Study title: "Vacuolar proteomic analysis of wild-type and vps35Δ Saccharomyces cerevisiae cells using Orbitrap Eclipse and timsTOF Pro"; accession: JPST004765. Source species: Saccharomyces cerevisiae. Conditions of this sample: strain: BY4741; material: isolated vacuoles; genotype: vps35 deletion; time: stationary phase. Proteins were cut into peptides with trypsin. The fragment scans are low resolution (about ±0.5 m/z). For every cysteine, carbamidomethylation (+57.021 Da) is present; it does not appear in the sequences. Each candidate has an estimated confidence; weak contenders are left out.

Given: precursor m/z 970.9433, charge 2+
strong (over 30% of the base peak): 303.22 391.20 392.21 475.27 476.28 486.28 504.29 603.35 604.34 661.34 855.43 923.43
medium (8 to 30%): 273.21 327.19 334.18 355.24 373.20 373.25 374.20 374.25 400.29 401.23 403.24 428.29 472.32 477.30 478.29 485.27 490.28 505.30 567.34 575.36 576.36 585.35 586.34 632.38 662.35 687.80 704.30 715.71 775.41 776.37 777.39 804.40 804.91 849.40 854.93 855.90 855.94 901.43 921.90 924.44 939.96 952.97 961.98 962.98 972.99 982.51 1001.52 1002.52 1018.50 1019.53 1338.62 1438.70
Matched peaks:
* 303.22 = y2
* 334.18 = b3
* 373.25 = b4-H2O
* 391.20 = b4
* 401.23 = y3-NH3
* 475.27 = y4
* 476.28 = a5
* 486.28 = b5-H2O
* 504.29 = b5
* 505.30 = b5 isotope
* 575.36 = a6
* 585.35 = b6-H2O
* 603.35 = b6
* 604.34 = b6 isotope
* 632.38 = a7
* 661.34 = y5
* 662.35 = y5 isotope
* 775.41 = b8
* 776.37 = y6
* 804.40 = y15++ or a9
* 854.93 = y16++
* 901.43 = b10-H2O
* 923.43 = y7
* 924.44 = y7 isotope
* 961.98 = parent-H2O++
* 1018.50 = b11
* 1338.62 = y12
* 1438.70 = a14
Possible peptides:
  MTTGIVGDGSVFDWGDQR, probability 0.99
Modified residues: none
Calculated monoisotopic mass: 1939.8734 Da
Explained intensity: 63%
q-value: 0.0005
Protein match: Vacuolar protein sorting/targeting protein VPS10 (PEP1, P32319)
Residues: 468-485
Species: Saccharomyces cerevisiae
Neutral mass: 1939.872 Da
Peptide ends: one end was not made by the enzyme